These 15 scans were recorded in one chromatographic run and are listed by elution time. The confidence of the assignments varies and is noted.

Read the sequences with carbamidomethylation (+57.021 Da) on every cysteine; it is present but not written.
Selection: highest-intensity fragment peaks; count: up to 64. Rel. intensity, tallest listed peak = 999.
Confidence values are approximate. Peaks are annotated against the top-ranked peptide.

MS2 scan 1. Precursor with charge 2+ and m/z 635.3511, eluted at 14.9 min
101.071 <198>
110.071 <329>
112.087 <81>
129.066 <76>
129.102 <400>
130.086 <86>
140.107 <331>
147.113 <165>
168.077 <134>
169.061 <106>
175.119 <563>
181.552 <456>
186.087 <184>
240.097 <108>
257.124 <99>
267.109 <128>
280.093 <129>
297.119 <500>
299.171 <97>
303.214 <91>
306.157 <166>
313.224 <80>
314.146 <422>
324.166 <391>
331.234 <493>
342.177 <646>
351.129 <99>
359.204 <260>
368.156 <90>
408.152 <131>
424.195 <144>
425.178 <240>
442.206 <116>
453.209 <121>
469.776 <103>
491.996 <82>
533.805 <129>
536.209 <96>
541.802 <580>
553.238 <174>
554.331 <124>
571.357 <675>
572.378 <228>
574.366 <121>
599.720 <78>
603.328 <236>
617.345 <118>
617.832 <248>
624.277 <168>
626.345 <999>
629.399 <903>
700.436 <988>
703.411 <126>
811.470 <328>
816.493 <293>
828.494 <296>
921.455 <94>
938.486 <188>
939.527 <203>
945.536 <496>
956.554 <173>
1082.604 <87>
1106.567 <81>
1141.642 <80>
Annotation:
mz,ion
147.113,y1 +K
331.234,y2 +K(+56.03)
572.378,y4 +GK(+56.03)
629.399,y5 +G
700.436,y6 +A
828.494,y7 +Q
956.554,y8 +Q
1141.642,y10 +GQ
186.087,b2 +QG
314.146,b3 +Q
442.206,b4 +Q
129.102,y1-H2O
130.086,y1-NH3
313.224,y2-H2O
811.470,y7-NH3
939.527,y8-NH3
168.077,b2-H2O
169.061,b2-NH3
297.119,b3-NH3
424.195,b4-H2O
425.178,b4-NH3
553.238,b5-NH3
624.277,b6-NH3
921.455,b9-H2O
1106.567,b10-NH3
101.071,a1
626.345,prec-H2O++
129.066,internal AG
257.124,internal QQ
299.171,internal GGK(+56.03)
Candidate peptides:
* QGQQQAGGK(+56.03)K(+56.03)K [high, 85%]
Monoisotopic mass: 1268.6837 Da
Explained intensity: 51%

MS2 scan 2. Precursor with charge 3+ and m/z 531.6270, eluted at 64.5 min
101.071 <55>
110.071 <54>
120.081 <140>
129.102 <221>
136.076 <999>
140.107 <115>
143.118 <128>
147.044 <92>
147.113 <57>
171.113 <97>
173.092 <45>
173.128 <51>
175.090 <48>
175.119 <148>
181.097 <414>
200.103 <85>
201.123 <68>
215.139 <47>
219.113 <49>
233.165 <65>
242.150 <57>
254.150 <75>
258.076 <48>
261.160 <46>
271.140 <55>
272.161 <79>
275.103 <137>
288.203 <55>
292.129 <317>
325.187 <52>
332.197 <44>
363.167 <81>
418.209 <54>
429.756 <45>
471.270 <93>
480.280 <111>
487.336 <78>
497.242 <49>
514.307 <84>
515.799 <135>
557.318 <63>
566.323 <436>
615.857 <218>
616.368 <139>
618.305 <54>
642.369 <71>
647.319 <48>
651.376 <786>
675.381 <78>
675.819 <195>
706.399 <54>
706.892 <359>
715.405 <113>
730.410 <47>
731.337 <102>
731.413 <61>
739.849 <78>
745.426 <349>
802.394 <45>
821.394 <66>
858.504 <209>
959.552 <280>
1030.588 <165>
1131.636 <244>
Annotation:
mz,ion
147.113,y1 +K
487.336,y3 +K(+56.03)R
745.426,y5 +EE
858.504,y6 +L
429.756,y6++
959.552,y7 +T
480.280,y7++
1030.588,y8 +A
515.799,y8++
1131.636,y9 +T
566.323,y9++
615.857,y10++ +V
651.376,y11++ +A
715.405,y12++ +Q
292.129,b2 +YQ
363.167,b3 +A
129.102,y1-H2O
471.270,y7-H2O++
557.318,y9-H2O++
642.369,y11-H2O++
706.399,y12-H2O++
706.892,y12-NH3++
275.103,b2-NH3
143.118,internal AV-CO
171.113,internal AV
173.092,internal TA
173.128,internal VT-CO
200.103,internal QA
201.123,internal VT
215.139,internal TL
254.150,internal AVT-H2O
272.161,internal AVT
101.071,Q immonium
136.076,Y immonium
Candidate peptides:
* YQAVTATLEEK(+56.03)RK [high, 85%]
Monoisotopic mass: 1591.8570 Da
Explained intensity: 71%

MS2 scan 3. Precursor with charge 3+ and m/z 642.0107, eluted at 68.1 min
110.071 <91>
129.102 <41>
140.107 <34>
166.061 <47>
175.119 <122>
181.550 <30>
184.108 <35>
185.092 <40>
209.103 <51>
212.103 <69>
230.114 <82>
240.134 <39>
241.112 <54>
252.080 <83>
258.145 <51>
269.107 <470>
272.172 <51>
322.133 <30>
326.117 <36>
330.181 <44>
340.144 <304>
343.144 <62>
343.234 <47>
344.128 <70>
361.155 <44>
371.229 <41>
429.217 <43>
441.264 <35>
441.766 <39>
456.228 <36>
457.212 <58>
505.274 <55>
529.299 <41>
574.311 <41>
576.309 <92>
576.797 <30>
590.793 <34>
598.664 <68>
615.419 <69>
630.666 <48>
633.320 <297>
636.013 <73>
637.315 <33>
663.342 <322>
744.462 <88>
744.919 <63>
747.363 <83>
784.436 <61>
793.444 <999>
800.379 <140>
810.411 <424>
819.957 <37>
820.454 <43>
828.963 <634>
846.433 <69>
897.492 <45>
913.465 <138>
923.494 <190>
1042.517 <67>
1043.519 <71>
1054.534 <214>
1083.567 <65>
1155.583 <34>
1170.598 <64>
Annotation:
mz,ion
175.119,y1 +R
615.419,y5
744.462,y6 +E
441.264,y7++ +H
784.436,b7
1042.517,b9 +EE
846.433,y14-NH3++
636.013,prec-NH3+++
110.071,H immonium
441.766,y7++ isotope
1043.519,b9 isotope
Candidate peptides:
* TLREQGVEEHETLLLR selected as M+1 [low, 60%]

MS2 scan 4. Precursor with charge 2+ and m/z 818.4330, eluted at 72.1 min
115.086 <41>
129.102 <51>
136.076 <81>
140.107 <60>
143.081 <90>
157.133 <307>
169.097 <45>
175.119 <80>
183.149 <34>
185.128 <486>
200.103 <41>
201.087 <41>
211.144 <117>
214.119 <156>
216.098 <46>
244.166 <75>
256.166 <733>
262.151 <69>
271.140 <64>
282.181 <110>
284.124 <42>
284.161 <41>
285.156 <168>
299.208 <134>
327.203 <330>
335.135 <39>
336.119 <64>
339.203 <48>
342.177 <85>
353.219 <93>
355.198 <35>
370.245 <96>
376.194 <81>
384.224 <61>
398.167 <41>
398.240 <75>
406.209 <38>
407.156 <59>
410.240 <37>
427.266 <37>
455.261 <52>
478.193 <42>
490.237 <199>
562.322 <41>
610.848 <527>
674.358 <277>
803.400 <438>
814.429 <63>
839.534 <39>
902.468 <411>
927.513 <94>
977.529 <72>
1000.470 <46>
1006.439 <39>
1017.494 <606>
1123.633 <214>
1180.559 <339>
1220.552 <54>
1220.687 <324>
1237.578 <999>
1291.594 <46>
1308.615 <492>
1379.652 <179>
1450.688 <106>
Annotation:
mz,ion
244.166,y2 +PK
814.429,y6
927.513,y7 +I
1123.633,y9 +PV
562.322,y9++
1220.687,y10 +P
610.848,y10++
201.087,b2 +EA
129.102,y1-H2O
284.124,b3-H2O
398.167,b4-H2O
Candidate peptides:
* EATNPPVIQEEK(+56.03)PK [very low, 30%]
* EATNPPVIQEEKPK(+56.03) [very low, 5%]

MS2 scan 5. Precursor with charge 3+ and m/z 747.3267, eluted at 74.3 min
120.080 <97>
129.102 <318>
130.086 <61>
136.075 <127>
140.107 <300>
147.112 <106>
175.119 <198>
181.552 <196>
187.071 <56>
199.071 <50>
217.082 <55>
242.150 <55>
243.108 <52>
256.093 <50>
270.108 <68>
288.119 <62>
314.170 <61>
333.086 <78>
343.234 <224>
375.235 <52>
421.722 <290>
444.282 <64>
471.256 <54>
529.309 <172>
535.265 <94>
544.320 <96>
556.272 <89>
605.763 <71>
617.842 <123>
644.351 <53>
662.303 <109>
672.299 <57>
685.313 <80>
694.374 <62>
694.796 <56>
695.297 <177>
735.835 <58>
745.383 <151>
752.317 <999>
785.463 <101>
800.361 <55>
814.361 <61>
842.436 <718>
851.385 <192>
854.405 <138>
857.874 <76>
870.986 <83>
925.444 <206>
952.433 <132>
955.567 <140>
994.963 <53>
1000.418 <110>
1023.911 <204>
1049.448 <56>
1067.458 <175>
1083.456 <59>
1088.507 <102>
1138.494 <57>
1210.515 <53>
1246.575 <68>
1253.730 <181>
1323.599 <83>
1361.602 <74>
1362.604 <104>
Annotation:
mz,ion
175.119,y1 +R
375.235,y3 +SL
535.265,y4 +C
695.297,y5 +C
752.317,y6 +G
851.385,y7 +V
952.433,y8 +T
1067.458,y9 +D
1138.494,y10 +A
243.108,b3 +AGN
556.272,b5 +EK(+56.03)
685.313,b6 +E
814.361,b7 +E
1000.418,b9 +GE
694.796,b13++
1049.448,y9-H2O
1083.456,b10-H2O
1023.911,b19-H2O++
270.108,internal GET-H2O
288.119,internal GET
Candidate peptides:
* AGNEK(+56.03)EEGETADTVGCCSLR selected as M+1 [high, 90%]
Monoisotopic mass: 2237.9529 Da
Explained intensity: 35%

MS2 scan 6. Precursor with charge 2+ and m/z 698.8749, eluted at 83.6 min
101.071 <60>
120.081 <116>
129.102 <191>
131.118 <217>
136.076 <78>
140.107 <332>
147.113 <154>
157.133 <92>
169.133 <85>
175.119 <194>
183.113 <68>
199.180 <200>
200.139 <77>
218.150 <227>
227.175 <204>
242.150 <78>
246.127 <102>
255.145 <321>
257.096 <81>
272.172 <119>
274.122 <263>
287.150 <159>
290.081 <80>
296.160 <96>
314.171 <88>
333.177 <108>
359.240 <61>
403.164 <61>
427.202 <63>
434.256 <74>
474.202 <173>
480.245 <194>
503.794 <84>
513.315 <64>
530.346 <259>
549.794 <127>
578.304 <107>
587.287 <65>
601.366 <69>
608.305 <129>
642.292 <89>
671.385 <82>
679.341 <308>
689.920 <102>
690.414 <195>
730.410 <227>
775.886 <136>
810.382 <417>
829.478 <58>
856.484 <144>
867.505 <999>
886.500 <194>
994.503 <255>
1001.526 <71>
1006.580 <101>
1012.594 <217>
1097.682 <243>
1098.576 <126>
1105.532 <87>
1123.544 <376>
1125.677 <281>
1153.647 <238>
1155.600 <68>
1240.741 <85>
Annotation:
mz,ion
175.119,y1 +R
359.240,y2 +K(+56.03)
601.366,y4 +EI
730.410,y5 +E
829.478,y6 +V
886.500,y7 +G
1001.526,y8 +D
1098.576,y9 +P
549.794,y9++
1155.600,y10 +G
578.304,y10++
242.150,b3 +LGA
Candidate peptides:
* LGAGPDGVEEIK(+56.03)R [low, 40%]

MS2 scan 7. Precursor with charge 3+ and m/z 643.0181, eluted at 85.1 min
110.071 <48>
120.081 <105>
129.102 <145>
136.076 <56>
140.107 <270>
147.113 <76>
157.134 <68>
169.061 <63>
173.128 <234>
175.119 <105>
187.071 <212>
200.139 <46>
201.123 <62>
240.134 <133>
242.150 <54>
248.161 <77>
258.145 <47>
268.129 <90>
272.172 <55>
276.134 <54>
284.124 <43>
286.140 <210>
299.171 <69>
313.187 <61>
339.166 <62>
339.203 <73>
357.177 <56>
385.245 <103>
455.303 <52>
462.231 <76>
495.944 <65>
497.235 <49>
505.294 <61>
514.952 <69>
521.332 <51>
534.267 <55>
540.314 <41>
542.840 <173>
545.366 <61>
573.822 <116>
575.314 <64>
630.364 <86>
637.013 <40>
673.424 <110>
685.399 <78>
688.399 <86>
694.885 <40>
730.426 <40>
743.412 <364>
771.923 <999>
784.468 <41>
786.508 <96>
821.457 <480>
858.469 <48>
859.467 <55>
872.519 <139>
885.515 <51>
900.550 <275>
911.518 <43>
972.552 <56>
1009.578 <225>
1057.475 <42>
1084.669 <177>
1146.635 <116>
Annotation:
mz,ion
175.119,y1 +R
462.231,y4 +SAE
575.314,y5 +L
688.399,y6 +L
872.519,y7 +K(+56.03)
1009.578,y8 +H
505.294,y8++
1146.635,y9 +H
573.822,y9++
630.364,y10++ +L
694.885,y11++ +E
743.412,y12++ +P
771.923,y13++ +G
821.457,y14++ +V
187.071,b2 +EG
286.140,b3 +V
169.061,b2-H2O
268.129,b3-H2O
258.145,a3
637.013,prec-H2O+++
173.128,internal LS-CO
201.123,internal LS
284.124,internal GPE
313.187,internal GVVG
385.245,internal LLSA
110.071,H immonium
Candidate peptides:
* EGVVGPELHHK(+56.03)LLSAER [high, 90%]
Monoisotopic mass: 1926.0323 Da
Explained intensity: 57%

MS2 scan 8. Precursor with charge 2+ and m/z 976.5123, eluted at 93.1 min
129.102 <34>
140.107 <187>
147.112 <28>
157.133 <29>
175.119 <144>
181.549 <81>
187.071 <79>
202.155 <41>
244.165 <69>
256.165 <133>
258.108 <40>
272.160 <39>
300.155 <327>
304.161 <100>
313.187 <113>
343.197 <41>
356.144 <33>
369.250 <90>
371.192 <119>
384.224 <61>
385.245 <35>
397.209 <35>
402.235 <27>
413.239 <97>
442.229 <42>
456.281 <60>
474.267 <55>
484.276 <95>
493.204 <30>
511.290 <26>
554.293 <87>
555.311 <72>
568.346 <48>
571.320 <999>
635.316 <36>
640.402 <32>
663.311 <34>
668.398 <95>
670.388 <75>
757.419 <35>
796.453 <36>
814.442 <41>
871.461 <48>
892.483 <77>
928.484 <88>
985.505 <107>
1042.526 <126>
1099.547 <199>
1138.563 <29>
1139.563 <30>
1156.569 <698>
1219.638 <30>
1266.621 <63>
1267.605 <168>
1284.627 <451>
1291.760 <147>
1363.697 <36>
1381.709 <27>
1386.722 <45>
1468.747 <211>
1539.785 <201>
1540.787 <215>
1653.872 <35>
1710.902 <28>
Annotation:
mz,ion
175.119,y1 +R
304.161,y2 +E
474.267,y4 +GI
571.320,y5 +P
670.388,y6 +V
757.419,y7 +S
814.442,y8 +G
871.461,y9 +G
928.484,y10 +G
985.505,y11 +G
1042.526,y12 +G
1099.547,y13 +G
1156.569,y14 +G
1284.627,y15 +Q
1468.747,y16 +K(+56.03)
1539.785,y17 +A
187.071,b2 +GE
300.155,b3 +I
413.239,b4 +I
484.276,b5 +A
668.398,b6 +K(+56.03)
796.453,b7 +Q
1381.709,b16
554.293,y5-NH3
1266.621,y15-H2O
1267.605,y15-NH3
892.483,b9-H2O
1363.697,b16-H2O
272.160,a3
385.245,a4
456.281,a5
640.402,a6
256.165,internal AK(+56.03)
313.187,internal K(+56.03)Q
369.250,internal IAK(+56.03)
384.224,internal AK(+56.03)Q
397.209,internal PGIE
1540.787,y17 isotope
Candidate peptides:
* GEIIAK(+56.03)QGGGGGGGSVPGIER [high, 90%]
Monoisotopic mass: 1951.0123 Da
Explained intensity: 80%

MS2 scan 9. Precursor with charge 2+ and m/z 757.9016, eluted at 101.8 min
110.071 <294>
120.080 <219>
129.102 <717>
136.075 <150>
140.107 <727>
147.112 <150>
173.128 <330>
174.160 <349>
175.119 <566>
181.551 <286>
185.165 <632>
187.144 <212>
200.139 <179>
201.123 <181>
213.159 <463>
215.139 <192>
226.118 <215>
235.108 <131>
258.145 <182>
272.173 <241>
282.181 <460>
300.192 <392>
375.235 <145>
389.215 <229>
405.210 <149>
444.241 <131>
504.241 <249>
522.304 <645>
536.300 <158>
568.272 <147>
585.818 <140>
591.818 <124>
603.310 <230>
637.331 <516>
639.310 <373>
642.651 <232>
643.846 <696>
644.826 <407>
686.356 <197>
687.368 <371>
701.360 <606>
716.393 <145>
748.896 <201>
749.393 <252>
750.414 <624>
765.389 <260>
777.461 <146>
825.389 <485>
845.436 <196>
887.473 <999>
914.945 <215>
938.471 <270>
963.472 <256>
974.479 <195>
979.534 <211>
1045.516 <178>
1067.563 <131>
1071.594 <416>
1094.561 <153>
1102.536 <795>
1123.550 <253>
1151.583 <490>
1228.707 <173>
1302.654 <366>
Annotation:
mz,ion
175.119,y1 +R
375.235,y3 +SL
522.304,y4 +F
637.331,y5 +D
750.414,y6 +I
887.473,y7 +H
444.241,y7++
1071.594,y8 +K(+56.03)
536.300,y8++
643.846,y10++ +SQ
701.360,y11++ +D
765.389,b6
591.818,y9-NH3++
1123.550,b9-NH3
201.123,a2
748.896,prec-H2O++
749.393,prec-NH3++
110.071,H immonium
120.080,F immonium
Candidate peptides:
* LDSQK(+56.03)HIDFSLR [high, 90%]
Monoisotopic mass: 1513.7889 Da
Explained intensity: 36%
Looks chimeric with: LVSIGAEEIVDGNAK [z=2] - y1 147.112, b2 213.159, b3 300.192, y4 389.215, y5 504.241, y6 603.310, y7 716.393, y8 845.436, y9 974.479, y10 1045.516, y11 1102.536, y13 1302.654

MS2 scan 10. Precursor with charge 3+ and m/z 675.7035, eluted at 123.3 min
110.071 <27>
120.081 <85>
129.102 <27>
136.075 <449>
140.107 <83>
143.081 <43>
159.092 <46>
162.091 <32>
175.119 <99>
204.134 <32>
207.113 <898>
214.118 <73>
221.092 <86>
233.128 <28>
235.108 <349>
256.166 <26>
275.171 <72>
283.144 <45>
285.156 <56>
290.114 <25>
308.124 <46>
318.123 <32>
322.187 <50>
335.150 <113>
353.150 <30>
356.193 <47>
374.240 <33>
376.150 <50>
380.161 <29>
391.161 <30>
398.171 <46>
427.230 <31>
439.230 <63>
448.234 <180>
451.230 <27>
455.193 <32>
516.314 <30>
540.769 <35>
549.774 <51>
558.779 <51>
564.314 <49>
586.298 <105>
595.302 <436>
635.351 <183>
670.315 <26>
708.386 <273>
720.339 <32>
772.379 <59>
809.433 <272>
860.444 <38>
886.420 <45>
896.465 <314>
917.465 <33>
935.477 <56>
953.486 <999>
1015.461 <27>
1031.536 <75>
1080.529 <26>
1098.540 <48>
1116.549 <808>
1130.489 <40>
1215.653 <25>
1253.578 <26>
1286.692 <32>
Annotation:
mz,ion
204.134,y2 +GK
275.171,y3 +A
374.240,y4 +V
516.314,y6 +AA
1031.536,y10
1215.653,y11 +K(+56.03)
1286.692,y12 +A
143.081,b2 +AA
214.118,b3 +A
285.156,b4 +A
356.193,b5 +A
427.230,b6 +A
129.102,y1-H2O
Candidate peptides:
* AAAAAAALQAK(+56.03)SDEK(+56.03)AAVAGK [very low, 35%]

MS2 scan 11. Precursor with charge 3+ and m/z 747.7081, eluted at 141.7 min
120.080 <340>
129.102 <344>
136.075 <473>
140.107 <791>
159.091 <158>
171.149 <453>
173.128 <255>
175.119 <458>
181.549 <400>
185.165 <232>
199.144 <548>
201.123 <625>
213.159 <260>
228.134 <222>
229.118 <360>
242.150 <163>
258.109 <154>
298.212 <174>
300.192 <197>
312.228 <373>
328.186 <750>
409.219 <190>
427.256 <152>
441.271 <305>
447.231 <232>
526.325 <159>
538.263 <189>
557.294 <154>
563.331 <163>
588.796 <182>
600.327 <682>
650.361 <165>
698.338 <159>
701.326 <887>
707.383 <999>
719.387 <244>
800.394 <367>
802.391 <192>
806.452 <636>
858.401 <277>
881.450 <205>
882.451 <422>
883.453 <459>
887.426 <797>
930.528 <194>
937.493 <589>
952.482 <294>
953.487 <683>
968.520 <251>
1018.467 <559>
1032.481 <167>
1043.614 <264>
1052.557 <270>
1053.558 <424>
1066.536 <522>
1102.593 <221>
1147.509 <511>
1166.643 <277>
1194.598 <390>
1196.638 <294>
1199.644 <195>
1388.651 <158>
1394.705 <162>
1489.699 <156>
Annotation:
mz,ion
175.119,y1 +R
409.219,y3 +AY
538.263,y4 +E
701.326,y5 +Y
800.394,y6 +V
887.426,y7 +S
1018.467,y8 +M
1147.509,y9 +E
1388.651,y11 +GK(+56.03)
1489.699,y12 +T
858.401,y14++ +PE
199.144,b2 +VV
312.228,b3 +I
526.325,b5 +VD
171.149,a2
328.186,internal IVD
427.256,internal VIVD
698.338,internal PETGK(+56.03)E
136.075,Y immonium
Candidate peptides:
* VVIVDPETGK(+56.03)EMSVYEAYR [high, 90%]
Monoisotopic mass: 2240.1035 Da
Explained intensity: 34%

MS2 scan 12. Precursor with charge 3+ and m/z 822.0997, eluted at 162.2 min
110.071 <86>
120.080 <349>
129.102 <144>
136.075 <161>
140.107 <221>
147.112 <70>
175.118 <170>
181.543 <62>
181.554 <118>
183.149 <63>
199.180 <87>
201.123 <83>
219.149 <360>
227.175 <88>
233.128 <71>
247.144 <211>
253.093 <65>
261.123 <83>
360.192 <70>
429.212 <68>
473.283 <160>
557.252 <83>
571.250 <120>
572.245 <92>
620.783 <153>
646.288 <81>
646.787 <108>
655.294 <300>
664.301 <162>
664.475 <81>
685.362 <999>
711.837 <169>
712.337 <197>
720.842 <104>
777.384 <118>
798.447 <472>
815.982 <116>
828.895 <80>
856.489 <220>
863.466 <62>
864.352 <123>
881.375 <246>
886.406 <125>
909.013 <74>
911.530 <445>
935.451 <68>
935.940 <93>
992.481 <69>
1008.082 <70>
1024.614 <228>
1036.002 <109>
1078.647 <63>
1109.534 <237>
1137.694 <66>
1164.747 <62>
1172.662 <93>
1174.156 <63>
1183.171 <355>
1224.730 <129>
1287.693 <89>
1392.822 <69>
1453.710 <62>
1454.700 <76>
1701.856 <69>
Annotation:
mz,ion
175.118,y1 +R
473.283,y3 +K(+56.03)N
685.362,y5 +PD
798.447,y6 +L
911.530,y7 +L
1024.614,y8 +L
1137.694,y9 +L
1224.730,y10 +S
572.245,b5
881.375,b8 +PPD
571.250,b10++ +PY
620.783,b11++ +V
664.301,b12++ +S
720.842,b13++ +L
777.384,b14++ +L
864.352,b8-NH3
655.294,b12-H2O++
711.837,b13-H2O++
199.180,internal LL-CO
201.123,internal SL
227.175,internal LL
233.128,internal PY-CO
261.123,internal PY
360.192,internal PYV
136.075,Y immonium
712.337,b13-H2O++ isotope
Candidate peptides:
* QN(+0.98)GRDPPDPYVSLLLLPDK(+56.03)NR [low, 40%]

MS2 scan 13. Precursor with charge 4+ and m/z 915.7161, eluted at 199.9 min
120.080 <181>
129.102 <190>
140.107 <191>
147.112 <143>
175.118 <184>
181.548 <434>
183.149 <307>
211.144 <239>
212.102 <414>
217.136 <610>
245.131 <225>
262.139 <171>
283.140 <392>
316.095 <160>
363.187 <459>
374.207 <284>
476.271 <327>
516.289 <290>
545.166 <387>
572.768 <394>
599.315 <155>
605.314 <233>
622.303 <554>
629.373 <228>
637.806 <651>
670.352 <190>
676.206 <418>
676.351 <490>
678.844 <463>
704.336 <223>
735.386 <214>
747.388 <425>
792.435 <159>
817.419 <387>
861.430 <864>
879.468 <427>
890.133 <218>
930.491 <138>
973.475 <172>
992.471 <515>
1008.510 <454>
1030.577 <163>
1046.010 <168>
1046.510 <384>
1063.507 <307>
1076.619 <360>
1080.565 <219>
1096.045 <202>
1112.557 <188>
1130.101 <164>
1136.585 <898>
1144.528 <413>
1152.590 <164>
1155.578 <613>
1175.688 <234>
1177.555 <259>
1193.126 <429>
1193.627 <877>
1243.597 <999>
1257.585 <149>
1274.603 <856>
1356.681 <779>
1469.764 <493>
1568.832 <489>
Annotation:
mz,ion
147.112,y1 +K
262.139,y2 +D
363.187,y3 +T
476.271,y4 +I
605.314,y5 +E
676.351,y6 +A
747.388,y7 +A
861.430,y8 +N
992.471,y9 +M
1063.507,y10 +A
1177.555,y11 +N
1274.603,y12 +P
637.806,y12++
1046.010,y19++
245.131,b2 +ML
1144.528,b10
572.768,b10++
1243.597,b11 +V
622.303,b11++
1356.681,b12 +L
678.844,b12++
1469.764,b13 +L
735.386,b13++
1568.832,b14 +V
1136.585,b20++
1193.126,b21++ +L
129.102,y1-H2O
1257.585,y12-NH3
217.136,a2
183.149,internal LP-CO
211.144,internal LP
212.102,internal PN
283.140,internal PNA
120.080,F immonium
1046.510,y19++ isotope
1193.627,b21++ isotope
Candidate peptides:
* MLAEDELRDAVLLVFANKQDLPNAMNAAEITDK selected as M+1 [high, 90%]
Monoisotopic mass: 3657.8382 Da
Explained intensity: 68%

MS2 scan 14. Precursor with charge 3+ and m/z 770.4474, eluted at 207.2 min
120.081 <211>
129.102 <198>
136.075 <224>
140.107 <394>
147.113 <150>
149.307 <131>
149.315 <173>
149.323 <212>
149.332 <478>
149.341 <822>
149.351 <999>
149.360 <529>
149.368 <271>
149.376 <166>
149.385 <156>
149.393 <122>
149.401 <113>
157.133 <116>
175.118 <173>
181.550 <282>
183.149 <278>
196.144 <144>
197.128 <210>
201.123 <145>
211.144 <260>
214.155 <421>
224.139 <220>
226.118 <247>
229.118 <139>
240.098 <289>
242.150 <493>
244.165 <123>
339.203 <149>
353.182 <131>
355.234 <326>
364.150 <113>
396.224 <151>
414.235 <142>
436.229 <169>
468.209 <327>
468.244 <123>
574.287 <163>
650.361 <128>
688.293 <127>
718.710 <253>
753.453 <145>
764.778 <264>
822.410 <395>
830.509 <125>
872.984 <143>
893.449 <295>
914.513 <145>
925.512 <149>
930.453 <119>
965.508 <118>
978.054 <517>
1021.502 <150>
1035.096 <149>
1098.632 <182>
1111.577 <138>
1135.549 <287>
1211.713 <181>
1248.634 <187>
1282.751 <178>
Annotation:
mz,ion
147.113,y1 +K
914.513,y7
1282.751,y10 +ALK(+56.03)
872.984,y14++
978.054,y16++ +PI
242.150,b2 +QL
355.234,b3 +I
1211.713,b11
129.102,y1-H2O
224.139,b2-H2O
214.155,a2
764.778,prec-NH3+++
364.150,internal FTD
574.287,internal PIFTD
120.081,F immonium
Candidate peptides:
* QLIPIFTDVALK(+56.03)FEHQLIK [low, 40%]

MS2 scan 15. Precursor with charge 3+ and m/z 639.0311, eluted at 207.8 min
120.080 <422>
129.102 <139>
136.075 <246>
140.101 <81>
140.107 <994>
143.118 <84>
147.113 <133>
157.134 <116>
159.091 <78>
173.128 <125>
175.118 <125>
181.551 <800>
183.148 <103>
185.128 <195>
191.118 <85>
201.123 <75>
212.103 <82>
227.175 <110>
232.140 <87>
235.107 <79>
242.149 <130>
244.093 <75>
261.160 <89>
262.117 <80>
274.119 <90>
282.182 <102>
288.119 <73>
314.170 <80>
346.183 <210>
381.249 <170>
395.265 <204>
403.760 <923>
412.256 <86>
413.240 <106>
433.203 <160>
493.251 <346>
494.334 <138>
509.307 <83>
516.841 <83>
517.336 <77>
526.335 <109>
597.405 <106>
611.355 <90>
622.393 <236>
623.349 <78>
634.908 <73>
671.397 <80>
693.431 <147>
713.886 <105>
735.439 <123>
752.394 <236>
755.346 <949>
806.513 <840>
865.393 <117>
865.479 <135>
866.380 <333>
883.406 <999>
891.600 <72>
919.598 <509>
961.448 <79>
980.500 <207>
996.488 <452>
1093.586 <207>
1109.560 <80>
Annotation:
mz,ion
175.118,y1 +R
232.140,y2 +G
346.183,y3 +N
493.251,y4 +F
755.346,y6 +DF
883.406,y7 +Q
996.488,y8 +L
395.265,b3 +IPK(+56.03)
494.334,b4 +V
622.393,b5 +Q
806.513,b6 +K(+56.03)
403.760,b6++
919.598,b7 +L
516.841,b8++ +L
865.393,y7-H2O
866.380,y7-NH3
433.203,y7-H2O++
752.394,y12-NH3++
183.148,a2
891.600,a7
227.175,internal LL
242.149,internal LQ
244.093,internal QD
262.117,internal FN
282.182,internal PK(+56.03)
381.249,internal PK(+56.03)V
412.256,internal K(+56.03)VQ
509.307,internal PK(+56.03)VQ
693.431,internal PK(+56.03)VQK(+56.03)
120.080,F immonium
Candidate peptides:
* IPK(+56.03)VQK(+56.03)LLQDFFNGR [moderate, 70%]

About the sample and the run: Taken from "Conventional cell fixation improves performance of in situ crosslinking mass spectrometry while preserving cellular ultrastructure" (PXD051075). The study's record names Escherichia coli and Homo sapiens. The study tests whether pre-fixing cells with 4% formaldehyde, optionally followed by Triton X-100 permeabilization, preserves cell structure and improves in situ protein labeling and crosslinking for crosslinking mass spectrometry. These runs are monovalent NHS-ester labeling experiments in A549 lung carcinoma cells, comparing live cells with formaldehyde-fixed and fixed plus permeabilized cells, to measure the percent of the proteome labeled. Live, formaldehyde-fixed or fixed+permeabilized A549 cells labeled with 1 mM NHS ester for 30 min, Tris-quenched, formaldehyde reversed by boiling, SP3 cleanup, trypsin digest, C18 ZipTip; nanoLC C18 50 cm, Orbitrap Eclipse DDA stepped HCD. Sample details: strain: A549; material: cells; treatment: 4% formaldehyde fixation; dose: 1 mM labeling reagent; time: 30 min labeling; medium: Ham's F-12K with 10% FBS. Proteins were digested with trypsin. The mass spectrometer used was Orbitrap Eclipse, with HCD as the fragmentation method.